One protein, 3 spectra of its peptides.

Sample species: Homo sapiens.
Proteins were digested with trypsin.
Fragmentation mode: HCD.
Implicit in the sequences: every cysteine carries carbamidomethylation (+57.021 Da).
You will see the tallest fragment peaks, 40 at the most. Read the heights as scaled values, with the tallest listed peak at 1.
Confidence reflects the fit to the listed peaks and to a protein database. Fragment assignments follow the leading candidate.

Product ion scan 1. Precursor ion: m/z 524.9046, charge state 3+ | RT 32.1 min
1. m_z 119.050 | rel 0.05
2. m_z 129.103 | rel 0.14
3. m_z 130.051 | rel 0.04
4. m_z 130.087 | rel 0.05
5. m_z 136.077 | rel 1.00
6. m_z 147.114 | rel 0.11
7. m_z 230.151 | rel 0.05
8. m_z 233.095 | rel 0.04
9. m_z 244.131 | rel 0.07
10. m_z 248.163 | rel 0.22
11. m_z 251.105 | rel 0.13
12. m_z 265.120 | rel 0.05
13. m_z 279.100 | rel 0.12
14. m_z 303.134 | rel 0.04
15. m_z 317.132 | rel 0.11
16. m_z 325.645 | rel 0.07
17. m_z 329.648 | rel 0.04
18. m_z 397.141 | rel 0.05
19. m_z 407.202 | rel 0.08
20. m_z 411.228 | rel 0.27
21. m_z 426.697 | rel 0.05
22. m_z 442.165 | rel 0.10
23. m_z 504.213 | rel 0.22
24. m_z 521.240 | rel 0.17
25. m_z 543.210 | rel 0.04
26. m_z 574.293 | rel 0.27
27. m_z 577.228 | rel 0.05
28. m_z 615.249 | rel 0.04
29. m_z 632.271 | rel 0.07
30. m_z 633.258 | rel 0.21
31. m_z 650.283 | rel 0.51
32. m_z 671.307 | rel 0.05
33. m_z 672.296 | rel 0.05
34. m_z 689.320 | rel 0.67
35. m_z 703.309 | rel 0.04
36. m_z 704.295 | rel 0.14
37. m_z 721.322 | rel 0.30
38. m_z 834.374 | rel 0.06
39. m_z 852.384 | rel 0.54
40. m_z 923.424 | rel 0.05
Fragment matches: 129.103 = y1-H2O | 130.087 = y1-NH3 | 136.077 = Imm-Y | 147.114 = y1 | 230.151 = y2-H2O | 244.131 = b2 | 248.163 = y2 | 251.105 = int DY-CO | 265.120 = int YT | 279.100 = int DY | 317.132 = b5-NH3 2+ | 325.645 = b5 2+ | 411.228 = y3 | 426.697 = y6 2+ | 442.165 = int YN(+0.98)Y | 504.213 = b4-NH3 | 521.240 = b4 | 543.210 = int N(+0.98)YYT | 574.293 = y4 | 632.271 = b5-H2O | 633.258 = b5-NH3 | 650.283 = b5 | 671.307 = y5-H2O | 672.296 = y5-NH3 | 689.320 = y5 | 703.309 = b6-H2O | 704.295 = b6-NH3 | 721.322 = b6 | 834.374 = y6-H2O | 852.384 = y6 | 923.424 = y7
Candidates, best first:
- KDYNEAYN(+0.98)YYTK - firm

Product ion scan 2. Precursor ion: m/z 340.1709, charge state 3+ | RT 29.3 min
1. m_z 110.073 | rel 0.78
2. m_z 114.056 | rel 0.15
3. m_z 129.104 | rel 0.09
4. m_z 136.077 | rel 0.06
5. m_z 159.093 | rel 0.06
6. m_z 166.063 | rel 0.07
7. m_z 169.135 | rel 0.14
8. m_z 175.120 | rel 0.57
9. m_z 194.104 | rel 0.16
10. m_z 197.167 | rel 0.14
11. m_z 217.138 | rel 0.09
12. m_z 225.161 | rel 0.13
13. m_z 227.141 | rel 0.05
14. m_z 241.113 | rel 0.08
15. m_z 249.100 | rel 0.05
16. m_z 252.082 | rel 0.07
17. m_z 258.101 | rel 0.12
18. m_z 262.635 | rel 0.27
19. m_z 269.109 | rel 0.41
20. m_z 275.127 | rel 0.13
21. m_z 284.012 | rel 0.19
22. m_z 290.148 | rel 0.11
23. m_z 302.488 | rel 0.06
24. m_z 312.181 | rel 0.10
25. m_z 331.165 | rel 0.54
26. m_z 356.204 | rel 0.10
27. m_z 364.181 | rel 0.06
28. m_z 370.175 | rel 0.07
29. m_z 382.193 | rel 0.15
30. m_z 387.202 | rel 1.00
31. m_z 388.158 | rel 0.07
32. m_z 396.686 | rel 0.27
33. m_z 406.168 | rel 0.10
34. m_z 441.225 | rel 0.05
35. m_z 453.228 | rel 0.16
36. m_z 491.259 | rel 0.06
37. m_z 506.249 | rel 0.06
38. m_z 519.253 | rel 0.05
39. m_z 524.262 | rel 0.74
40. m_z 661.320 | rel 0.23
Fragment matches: 110.073 = Imm-H | 114.056 = b1 | 175.120 = y1 | 194.104 = y3 2+ | 227.141 = b2 | 241.113 = int MH-CO | 262.635 = y4 2+ | 269.109 = int MH | 275.127 = int HH | 290.148 = y2 | 302.488 = y7 3+ | 331.165 = y5 2+ | 370.175 = y3-NH3 | 382.193 = int LMH | 387.202 = y3 | 396.686 = y6 2+ | 406.168 = int MHH | 453.228 = y7 2+ | 506.249 = y4-H2O | 519.253 = int LMHH | 524.262 = y4 | 661.320 = y5
Candidates, best first:
- (+42.01)-ALMHHPDR - firm

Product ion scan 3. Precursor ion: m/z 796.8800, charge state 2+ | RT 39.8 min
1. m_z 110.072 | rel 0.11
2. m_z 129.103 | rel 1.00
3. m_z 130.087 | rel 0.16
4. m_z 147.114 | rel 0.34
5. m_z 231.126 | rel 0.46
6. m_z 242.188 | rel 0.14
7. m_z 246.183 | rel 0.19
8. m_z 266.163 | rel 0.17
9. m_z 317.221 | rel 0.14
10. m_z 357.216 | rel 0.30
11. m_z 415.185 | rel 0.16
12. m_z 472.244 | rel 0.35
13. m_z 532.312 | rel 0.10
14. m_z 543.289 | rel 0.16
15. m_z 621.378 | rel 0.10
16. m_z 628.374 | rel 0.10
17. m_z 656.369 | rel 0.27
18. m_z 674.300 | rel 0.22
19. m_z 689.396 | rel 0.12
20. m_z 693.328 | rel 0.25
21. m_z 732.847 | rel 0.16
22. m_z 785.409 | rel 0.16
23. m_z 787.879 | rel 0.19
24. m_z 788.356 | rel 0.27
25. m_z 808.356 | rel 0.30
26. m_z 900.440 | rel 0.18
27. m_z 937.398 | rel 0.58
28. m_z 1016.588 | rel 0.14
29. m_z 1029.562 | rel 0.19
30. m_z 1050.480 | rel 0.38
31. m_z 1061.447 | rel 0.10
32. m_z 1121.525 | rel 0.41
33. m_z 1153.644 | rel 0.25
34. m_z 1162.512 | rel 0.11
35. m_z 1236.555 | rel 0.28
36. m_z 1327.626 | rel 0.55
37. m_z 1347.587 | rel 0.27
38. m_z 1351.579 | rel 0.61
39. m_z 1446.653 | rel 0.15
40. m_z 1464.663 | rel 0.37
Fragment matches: 129.103 = y1-H2O | 130.087 = y1-NH3 | 147.114 = y1 | 242.188 = b2 | 246.183 = y2 | 317.221 = y3 | 357.216 = b3 | 415.185 = int LDDA | 472.244 = b4 | 628.374 = a6 | 656.369 = b6 | 674.300 = b12 2+ | 693.328 = y6 | 785.409 = b7 | 787.879 = parent-H2O 2+ | 808.356 = y7 | 900.440 = b8 | 937.398 = y8 | 1050.480 = y9 | 1121.525 = y10 | 1236.555 = y11 | 1347.587 = b12 | 1351.579 = y12 | 1446.653 = b13 | 1464.663 = y13
Candidates, best first:
- KLDDAIEDCTN(+0.98)AVK - firm

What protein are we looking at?
DnaJ homolog subfamily C member 7 (DNAJC7, Q99615).

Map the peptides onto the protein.
KDYNEAYNYYTK (42-53), KLDDAIEDCTNAVK (309-322), ALMHHPDR (405-412).

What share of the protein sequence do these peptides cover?
The coverage comes to 34 of 494 residues, or 7%.